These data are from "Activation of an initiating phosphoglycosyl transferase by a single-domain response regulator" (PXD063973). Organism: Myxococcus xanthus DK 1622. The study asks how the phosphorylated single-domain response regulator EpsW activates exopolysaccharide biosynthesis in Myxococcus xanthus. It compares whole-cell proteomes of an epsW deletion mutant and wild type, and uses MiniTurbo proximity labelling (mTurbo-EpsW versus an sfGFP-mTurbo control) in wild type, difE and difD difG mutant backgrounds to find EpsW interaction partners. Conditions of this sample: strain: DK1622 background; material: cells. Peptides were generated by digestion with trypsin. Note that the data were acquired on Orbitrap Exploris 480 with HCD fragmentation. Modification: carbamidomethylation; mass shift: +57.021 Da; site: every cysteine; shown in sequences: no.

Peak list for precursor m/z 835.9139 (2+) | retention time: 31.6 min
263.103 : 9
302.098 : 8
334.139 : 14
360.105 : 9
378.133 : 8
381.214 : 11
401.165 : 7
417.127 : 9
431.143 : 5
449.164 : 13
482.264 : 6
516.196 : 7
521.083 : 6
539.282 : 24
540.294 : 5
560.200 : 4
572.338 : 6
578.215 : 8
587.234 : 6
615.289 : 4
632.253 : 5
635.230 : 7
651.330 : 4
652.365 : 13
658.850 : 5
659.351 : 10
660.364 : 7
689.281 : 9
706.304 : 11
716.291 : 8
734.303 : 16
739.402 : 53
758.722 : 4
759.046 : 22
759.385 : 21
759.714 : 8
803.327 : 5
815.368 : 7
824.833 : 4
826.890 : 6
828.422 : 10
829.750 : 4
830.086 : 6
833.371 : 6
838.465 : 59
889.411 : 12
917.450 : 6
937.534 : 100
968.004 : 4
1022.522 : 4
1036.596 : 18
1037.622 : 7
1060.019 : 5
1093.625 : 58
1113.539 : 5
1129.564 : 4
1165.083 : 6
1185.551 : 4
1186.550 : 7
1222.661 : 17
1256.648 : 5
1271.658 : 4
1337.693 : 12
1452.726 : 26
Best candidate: AFDDEGVVVSLGTFSK, 0.99
Modified residues: none; Chemical formula: C75H115N17O26; Monoisotopic mass: 1669.8199 Da; Precursor error: -4.0 ppm; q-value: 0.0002; Measured neutral mass: 1669.813 Da; Cleavage: one end was not made by the enzyme; Residues the ladder does not order: A1-F2, F14-K16
Marked peaks: y3 381.214 | y4 482.264 | y5 539.282 | y6 652.365 | y7 739.402 | y8 838.465 | y9 937.534 | y10 1036.596 | y11 1093.625 | y12 1222.661 | y13 1337.693 | y14 1452.726 | b3 334.139 | b4 449.164 | b5 578.215 | b6 635.230 | b7 734.303 | b8 833.371 | b5-H2O 560.200 | b7-H2O 716.291 | b8-H2O 815.368 | a7 706.304 | FD internal 263.103 | DEG internal 302.098 | DDE internal 360.105 | DEGV internal 401.165 | DDEG internal 417.127